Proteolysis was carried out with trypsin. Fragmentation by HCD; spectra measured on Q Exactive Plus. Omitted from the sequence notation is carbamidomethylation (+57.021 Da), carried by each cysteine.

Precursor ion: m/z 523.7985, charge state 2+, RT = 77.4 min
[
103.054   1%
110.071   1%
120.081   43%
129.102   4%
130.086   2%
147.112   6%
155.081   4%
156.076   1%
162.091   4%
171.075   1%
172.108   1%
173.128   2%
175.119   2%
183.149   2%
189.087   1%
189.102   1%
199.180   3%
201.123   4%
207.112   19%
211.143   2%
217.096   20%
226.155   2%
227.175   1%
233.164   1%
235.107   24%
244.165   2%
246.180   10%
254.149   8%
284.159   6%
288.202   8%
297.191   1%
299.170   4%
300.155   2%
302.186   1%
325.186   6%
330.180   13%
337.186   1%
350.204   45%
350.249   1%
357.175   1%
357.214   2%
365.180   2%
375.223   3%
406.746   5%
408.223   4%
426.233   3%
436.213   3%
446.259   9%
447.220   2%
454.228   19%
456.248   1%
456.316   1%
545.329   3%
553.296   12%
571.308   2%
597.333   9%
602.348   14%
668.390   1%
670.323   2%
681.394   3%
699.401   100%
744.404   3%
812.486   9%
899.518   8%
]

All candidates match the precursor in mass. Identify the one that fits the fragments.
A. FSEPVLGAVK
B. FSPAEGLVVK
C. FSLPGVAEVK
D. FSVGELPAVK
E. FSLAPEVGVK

C fits best.

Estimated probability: 99%
Explained peaks: F immonium = 120.081 | y1-H2O = 129.102 | y1-NH3 = 130.086 | y1 = 147.112 | internal PG = 155.081 | internal SL-CO = 173.128 | internal LP-CO = 183.149 | internal SL = 201.123 | a2 = 207.112 | internal LP = 211.143 | b2-H2O = 217.096 | b2 = 235.107 | y2 = 246.180 | internal PGV = 254.149 | internal VAE = 300.155 | internal PGVA = 325.186 | b3-H2O = 330.180 | y7^2 = 350.204 | internal GVAE = 357.175 | y3-H2O = 357.214 | y3 = 375.223 | y8^2 = 406.746 | y4 = 446.259 | internal PGVAE = 454.228 | y5 = 545.329 | internal PGVAEV = 553.296 | y6 = 602.348 | y7-H2O = 681.394 | y7 = 699.401 | y8 = 812.486 | y9 = 899.518